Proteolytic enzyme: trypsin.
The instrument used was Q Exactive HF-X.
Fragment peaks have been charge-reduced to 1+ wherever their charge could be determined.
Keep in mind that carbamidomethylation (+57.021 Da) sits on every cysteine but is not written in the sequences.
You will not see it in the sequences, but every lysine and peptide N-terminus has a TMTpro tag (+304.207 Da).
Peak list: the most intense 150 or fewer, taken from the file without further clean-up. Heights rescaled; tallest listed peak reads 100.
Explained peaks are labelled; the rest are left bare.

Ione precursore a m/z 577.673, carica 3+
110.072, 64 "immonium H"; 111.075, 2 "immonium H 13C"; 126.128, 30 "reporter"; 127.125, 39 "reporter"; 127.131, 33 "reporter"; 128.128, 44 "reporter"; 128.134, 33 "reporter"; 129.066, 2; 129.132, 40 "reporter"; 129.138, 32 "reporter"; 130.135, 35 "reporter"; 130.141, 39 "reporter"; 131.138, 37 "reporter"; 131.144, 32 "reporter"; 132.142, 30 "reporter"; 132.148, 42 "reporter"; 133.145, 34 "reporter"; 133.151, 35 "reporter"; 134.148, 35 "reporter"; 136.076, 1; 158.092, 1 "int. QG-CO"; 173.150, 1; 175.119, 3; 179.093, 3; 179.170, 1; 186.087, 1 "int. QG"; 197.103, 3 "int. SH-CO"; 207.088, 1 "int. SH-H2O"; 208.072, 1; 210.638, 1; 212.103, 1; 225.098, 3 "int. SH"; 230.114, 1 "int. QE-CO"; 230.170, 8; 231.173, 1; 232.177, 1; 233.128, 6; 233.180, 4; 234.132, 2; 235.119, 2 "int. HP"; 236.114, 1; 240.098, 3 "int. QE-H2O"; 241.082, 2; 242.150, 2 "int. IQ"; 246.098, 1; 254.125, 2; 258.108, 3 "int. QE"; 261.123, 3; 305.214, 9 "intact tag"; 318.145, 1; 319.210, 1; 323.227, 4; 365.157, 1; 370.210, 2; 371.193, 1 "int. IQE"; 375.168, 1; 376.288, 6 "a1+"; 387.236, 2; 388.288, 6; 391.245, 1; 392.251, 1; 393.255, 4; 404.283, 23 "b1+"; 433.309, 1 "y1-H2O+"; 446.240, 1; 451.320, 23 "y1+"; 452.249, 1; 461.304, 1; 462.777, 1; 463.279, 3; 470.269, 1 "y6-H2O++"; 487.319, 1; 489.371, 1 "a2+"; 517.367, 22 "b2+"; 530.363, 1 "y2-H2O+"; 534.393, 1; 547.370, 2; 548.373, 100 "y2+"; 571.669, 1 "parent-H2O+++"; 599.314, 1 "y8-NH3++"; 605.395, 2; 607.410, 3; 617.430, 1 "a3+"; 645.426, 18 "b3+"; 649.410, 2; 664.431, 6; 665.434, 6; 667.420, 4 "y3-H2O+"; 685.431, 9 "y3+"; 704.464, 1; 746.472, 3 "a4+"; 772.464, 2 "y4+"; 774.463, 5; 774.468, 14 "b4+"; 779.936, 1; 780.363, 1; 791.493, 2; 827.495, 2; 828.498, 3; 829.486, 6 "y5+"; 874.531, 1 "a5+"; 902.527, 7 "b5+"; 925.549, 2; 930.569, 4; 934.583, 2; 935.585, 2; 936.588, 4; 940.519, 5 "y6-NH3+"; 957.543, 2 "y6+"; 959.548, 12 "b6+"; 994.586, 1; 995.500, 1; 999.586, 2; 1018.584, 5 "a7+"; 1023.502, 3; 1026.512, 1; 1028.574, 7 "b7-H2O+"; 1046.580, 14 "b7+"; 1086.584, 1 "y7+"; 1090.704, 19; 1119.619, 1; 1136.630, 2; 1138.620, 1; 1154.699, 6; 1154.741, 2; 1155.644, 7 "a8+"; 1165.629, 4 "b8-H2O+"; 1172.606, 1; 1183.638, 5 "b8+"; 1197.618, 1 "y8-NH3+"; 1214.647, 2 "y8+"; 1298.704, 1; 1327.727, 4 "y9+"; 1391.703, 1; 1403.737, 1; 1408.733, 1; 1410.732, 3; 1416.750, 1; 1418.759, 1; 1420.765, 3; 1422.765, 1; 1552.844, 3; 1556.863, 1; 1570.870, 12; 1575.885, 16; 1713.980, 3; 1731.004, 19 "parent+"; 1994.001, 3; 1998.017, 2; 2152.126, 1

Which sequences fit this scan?
VIQEQGSHPK [99%]

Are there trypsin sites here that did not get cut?
Zero.

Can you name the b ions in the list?
b1, b2, b3, b4, b5, b6, b7 and b8.

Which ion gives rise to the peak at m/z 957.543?
m/z 957.543, ion y6+, the last 6 residues (QGSHPK), charge 1+.

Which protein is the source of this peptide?
Myosin-10-like isoform X1 (LOC103062396, A0A9F5IRA6), residues 564 to 573.